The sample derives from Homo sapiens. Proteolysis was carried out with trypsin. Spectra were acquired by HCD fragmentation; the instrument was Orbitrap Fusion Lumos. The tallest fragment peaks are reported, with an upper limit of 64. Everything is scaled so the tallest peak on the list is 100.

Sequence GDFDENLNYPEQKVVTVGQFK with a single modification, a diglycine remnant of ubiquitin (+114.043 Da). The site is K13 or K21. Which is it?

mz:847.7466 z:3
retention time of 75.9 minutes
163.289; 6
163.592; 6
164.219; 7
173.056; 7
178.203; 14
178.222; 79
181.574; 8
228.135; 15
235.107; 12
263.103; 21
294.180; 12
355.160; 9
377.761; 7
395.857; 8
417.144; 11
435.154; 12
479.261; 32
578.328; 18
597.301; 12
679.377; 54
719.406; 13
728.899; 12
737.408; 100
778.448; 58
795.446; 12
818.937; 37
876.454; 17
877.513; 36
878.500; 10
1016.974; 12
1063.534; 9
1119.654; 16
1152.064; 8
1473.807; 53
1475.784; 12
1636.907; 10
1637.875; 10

y6 at 679.377, y7 at 778.448 and y8 at 877.513 can be explained by K13 but not by K21. The modification resides on K13; written in full, GDFDENLNYPEQK[+114.0429]VVTVGQFK.

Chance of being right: 99%
Assignments: 173.056 (b2) | 228.135 (internal NL) | 235.107 (internal DF-CO) | 263.103 (internal DF) | 294.180 (y2) | 355.160 (internal PEQ) | 417.144 (b4-H2O) | 435.154 (b4) | 479.261 (y4) | 578.328 (y5) | 597.301 (internal PEQK[+114.0429]) | 679.377 (y6) | 728.899 (y12-NH3++) | 737.408 (y12++) | 778.448 (y7) | 818.937 (y13++) | 877.513 (y8) | 1119.654 (y9) | 1473.807 (y12)